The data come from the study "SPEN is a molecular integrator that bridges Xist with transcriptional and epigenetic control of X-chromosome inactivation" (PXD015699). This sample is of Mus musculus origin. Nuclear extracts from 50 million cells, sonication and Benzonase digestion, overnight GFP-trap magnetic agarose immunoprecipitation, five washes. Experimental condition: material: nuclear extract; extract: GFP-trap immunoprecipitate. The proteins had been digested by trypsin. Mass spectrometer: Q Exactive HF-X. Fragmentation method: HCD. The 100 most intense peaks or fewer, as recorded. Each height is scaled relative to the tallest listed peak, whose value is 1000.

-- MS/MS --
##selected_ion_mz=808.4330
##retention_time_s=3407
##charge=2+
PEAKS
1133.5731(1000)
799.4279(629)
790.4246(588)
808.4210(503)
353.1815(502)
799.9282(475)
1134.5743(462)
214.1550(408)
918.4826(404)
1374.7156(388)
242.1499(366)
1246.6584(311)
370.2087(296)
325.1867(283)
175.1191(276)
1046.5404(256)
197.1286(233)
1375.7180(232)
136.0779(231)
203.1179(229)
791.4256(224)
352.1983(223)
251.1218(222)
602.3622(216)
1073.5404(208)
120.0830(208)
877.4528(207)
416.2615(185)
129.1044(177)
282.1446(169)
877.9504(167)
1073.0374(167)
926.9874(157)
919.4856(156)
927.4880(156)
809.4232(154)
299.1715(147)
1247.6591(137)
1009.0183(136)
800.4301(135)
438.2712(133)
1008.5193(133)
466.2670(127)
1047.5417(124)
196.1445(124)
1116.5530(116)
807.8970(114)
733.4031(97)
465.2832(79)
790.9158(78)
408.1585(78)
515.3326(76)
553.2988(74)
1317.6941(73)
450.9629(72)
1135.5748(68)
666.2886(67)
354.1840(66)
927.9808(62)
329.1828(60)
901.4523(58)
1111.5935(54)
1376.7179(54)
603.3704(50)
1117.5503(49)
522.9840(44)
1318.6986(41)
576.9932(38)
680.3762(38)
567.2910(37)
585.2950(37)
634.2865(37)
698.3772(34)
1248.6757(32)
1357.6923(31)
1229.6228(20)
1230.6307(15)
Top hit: QLGAISQQGMSVQLR 99%
Calculated mass: 1614.8512 Da
Precursor error: +0.2 ppm
Explained intensity: 68%
From protein: Nuclear receptor corepressor 2 (Ncor2, Q9WU42)
Order not fixed by the main ion series: Q1-L2, Q13-L14
Assigned peaks: [(175.1191, "y1"), (214.1550, "a2"), (242.1499, "b2"), (282.1446, "b3-NH3"), (299.1715, "b3"), (329.1828, "ISQ internal"), (352.1983, "b4-H2O"), (353.1815, "b4-NH3"), (354.1840, "b4-NH3 iso1"), (370.2087, "b4"), (416.2615, "y3"), (465.2832, "b5-H2O"), (466.2670, "b5-NH3"), (515.3326, "y4"), (553.2988, "b6-NH3"), (567.2910, "y10++"), (602.3622, "y5"), (603.3704, "y5 iso1"), (680.3762, "b7-H2O"), (698.3772, "b7"), (733.4031, "y6"), (790.4246, "y7"), (791.4256, "y7 iso1"), (799.4279, "prec-H2O++"), (799.9282, "prec-H2O++ iso1"), (800.4301, "prec-H2O++ iso2"), (901.4523, "y8-NH3"), (918.4826, "y8"), (919.4856, "y8 iso1"), (1046.5404, "y9"), (1047.5417, "y9 iso1"), (1116.5530, "y10-NH3"), (1117.5503, "y10-NH3 iso1"), (1133.5731, "y10"), (1134.5743, "y10 iso1"), (1135.5748, "y10 iso2"), (1229.6228, "y11-NH3"), (1230.6307, "y11-NH3 iso1"), (1246.6584, "y11"), (1247.6591, "y11 iso1"), (1317.6941, "y12"), (1318.6986, "y12 iso1"), (1357.6923, "y13-NH3"), (1374.7156, "y13"), (1375.7180, "y13 iso1"), (1376.7179, "y13 iso2")]